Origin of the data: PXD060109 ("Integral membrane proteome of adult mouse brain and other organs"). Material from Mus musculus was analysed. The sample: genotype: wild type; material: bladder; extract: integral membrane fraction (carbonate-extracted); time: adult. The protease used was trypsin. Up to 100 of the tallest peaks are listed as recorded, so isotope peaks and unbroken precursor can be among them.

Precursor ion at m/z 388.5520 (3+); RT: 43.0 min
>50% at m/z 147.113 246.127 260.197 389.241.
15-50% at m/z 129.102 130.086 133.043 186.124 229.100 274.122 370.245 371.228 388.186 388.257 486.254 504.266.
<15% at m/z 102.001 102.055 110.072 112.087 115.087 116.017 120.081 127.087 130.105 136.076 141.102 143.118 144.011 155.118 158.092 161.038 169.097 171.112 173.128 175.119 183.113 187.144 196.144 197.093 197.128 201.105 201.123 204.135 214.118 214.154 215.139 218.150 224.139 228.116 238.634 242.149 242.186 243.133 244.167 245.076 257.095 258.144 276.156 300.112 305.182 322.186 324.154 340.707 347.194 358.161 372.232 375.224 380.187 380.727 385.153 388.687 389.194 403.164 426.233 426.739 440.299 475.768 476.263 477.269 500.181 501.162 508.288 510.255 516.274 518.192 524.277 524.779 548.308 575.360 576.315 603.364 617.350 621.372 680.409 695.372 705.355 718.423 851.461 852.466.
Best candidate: VNVGVK(cam)YAEK [strong, 90%]
Precursor error: -0.4 ppm
Share of listed intensity explained: 22%
Bond coverage: 7 of 9
Protein's organism: Mus musculus
Precursor neutral mass: 1162.634 Da
Residues the ladder does not order: V1-N2, G4-V5
Ion assignments: 147.113 (y1+), 129.102 (y1-H2O+), 130.086 (y1-NH3+), 186.124 (a2+), 851.461 (y7+), 136.076 (imm. Y), 214.118 (b2+), 426.233 (y7++), 102.055 (imm. E), 695.372 (y5+), 510.255 (y4+), 258.144 (y2-H2O+), 475.768 (y8++), 852.466 (y7+ 13C), 276.156 (y2+), 524.277 (y9-NH3++), 197.093 (b2-NH3+), 347.194 (y3+), 524.779 (y9-NH3++ 13C), 130.105 (y1-H2O+ 13C)